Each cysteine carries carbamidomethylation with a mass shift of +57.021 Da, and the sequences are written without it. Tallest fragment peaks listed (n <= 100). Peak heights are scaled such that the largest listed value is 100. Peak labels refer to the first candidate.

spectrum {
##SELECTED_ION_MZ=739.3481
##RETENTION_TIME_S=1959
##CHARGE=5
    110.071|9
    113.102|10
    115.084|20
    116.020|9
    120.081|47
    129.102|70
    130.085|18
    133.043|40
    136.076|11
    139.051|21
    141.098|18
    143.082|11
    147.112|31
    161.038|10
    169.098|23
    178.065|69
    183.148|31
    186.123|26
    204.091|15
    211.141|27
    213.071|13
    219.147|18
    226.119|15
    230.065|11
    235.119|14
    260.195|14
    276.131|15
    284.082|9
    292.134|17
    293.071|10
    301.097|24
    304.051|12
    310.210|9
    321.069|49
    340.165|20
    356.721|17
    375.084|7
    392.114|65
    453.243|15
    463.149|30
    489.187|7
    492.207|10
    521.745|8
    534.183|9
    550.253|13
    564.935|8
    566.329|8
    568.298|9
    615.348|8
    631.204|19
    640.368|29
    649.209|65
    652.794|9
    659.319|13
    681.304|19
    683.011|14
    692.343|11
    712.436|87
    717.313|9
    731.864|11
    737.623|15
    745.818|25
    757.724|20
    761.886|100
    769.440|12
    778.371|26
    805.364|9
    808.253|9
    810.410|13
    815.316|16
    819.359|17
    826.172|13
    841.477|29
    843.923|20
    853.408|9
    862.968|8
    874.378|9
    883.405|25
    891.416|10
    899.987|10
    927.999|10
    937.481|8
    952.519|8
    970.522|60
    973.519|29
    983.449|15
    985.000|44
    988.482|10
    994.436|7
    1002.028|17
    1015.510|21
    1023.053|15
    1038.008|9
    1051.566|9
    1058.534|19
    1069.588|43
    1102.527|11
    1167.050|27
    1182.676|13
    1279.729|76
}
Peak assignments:
- y1, 147.112
- y2, 260.195
- y6, 712.436
- y6²⁺, 356.721
- y7, 841.477
- y8, 970.522
- y9, 1069.588
- y10, 1182.676
- y11, 1279.729
- y11²⁺, 640.368
- y15²⁺, 899.987
- y16²⁺, 973.519
- y17²⁺, 1023.053
- y22³⁺, 937.481
- y24³⁺, 1015.510
- b2, 321.069
- b4, 463.149
- b5, 534.183
- b6, 649.209
- b24³⁺, 994.436
- y1-H2O, 129.102
- y1-NH3, 130.085
- y8-H2O, 952.519
- y13-NH3²⁺, 769.440
- b6-H2O, 631.204
- a1, 133.043
- a2, 293.071
- int(PQN), 340.165
- int(PQNL), 453.243
- int(PQNLI), 566.329
- int(PLVEE), 568.298
- H immonium, 110.071
- F immonium, 120.081
- Y immonium, 136.076
Potential peptides:
  CCAAADPHECYAK(glut)VFDEFKPLVEEPQNLIK, probability 0.75
Observed mass: 3691.704 Da

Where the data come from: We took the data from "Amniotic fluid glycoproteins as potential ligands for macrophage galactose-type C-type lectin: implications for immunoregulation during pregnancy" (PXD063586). The biological source of the sample is Homo sapiens. Sample details: material: amniotic fluid. Proteins were subjected to digestion with trypsin. What were the spectra measured on? Orbitrap Exploris 480.